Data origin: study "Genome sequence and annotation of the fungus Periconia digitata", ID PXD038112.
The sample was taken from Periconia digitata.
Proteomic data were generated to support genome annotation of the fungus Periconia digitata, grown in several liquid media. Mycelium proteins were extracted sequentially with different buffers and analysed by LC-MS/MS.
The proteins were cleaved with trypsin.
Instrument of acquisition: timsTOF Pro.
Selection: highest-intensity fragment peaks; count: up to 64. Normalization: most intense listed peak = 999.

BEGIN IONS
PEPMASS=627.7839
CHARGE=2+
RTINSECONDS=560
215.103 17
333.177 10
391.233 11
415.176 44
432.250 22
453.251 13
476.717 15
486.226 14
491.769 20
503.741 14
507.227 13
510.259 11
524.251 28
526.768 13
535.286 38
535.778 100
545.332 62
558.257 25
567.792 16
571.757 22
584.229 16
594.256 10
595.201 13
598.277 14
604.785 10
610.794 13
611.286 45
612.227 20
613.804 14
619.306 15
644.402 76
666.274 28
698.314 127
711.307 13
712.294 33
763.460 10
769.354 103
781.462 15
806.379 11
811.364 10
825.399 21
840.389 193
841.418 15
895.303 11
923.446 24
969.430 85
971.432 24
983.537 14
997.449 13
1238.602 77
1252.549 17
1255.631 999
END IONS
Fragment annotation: 524.251 y4; 611.286 y5; 698.314 y6; 769.354 y7; 840.389 y8; 969.430 y9; 215.103 b2; 415.176 b4; 507.227 y4-NH3; 594.256 y5-NH3
Candidate: [Acetyl]-ATAEAASSPHDR
Assignment confidence: 99%
Also possible: n/a
PTMs: acetylation on the N-terminus
Calculated monoisotopic mass: 1253.5636 Da
Precursor mass error: -8.3 ppm
Intensity explained: 26%
Backbone bonds with an ion: 7 of 11
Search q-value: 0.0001
Source protein: Uncharacterized protein (PDIGIT_LOCUS11416, A0A9W4UKG0)
Protein positions: 2-13
Looks chimeric with: ADSSNHVIVSAR/2 at m/z 628.32, with 432.250 y4; 545.332 y5; 644.402 y6; 781.462 y7; 923.446 b9